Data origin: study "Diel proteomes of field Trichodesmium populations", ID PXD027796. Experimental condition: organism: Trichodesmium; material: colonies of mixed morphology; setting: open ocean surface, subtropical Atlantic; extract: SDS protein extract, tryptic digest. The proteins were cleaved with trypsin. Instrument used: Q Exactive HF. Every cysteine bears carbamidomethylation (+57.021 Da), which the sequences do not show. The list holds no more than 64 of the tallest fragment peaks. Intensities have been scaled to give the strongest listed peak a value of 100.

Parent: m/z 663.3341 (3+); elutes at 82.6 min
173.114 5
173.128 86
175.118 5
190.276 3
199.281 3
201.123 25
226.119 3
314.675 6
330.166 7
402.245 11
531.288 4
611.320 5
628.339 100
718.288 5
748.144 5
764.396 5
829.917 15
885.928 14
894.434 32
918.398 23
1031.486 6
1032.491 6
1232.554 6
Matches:
1. SIEMGREDLSNKPENIR (0.99)
Modifications: none | Calculated mass: 1986.9793 Da | Precursor error: +0.6 ppm | Bonds covered: 10 of 16 | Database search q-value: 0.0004 | Precursor neutral mass: 1986.980 Da
Marked peaks: 175.118: y1; 402.245: y3; 531.288: y4; 628.339: y5; 314.675: y5(2+); 764.396: y13(2+); 829.917: y14(2+); 894.434: y15(2+); 201.123: b2; 330.166: b3; 918.398: b8; 1031.486: b9; 1232.554: b11; 611.320: y5-17; 885.928: y15-17(2+); 173.128: a2; 1032.491: b9 iso1